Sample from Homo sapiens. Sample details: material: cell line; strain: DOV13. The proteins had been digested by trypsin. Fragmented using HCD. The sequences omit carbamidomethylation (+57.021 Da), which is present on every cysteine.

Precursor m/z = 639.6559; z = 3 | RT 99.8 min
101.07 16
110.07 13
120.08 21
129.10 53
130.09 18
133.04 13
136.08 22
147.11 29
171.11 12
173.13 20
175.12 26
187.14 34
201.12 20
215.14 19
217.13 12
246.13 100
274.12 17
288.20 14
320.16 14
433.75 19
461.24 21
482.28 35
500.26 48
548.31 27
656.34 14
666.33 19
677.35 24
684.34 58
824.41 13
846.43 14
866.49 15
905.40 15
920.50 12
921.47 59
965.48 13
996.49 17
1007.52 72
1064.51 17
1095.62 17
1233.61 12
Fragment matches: 147.11 = y1, 677.35 = y6, 824.41 = y7, 921.47 = y8, 461.24 = y8++, 1233.61 = y11, 500.26 = b4, 684.34 = b6, 996.49 = b9, 129.10 = y1-H2O, 130.09 = y1-NH3, 666.33 = b6-H2O, 101.07 = a1, 120.08 = immonium F
Peptide call: QRTNPSPTNPFSSDLQK
Probability: 90%
PTMs: none
Elemental formula: C81H129N25O29
Protein match: Protein numb homolog (NUMB, P49757)
Location: 629-645
Species: Homo sapiens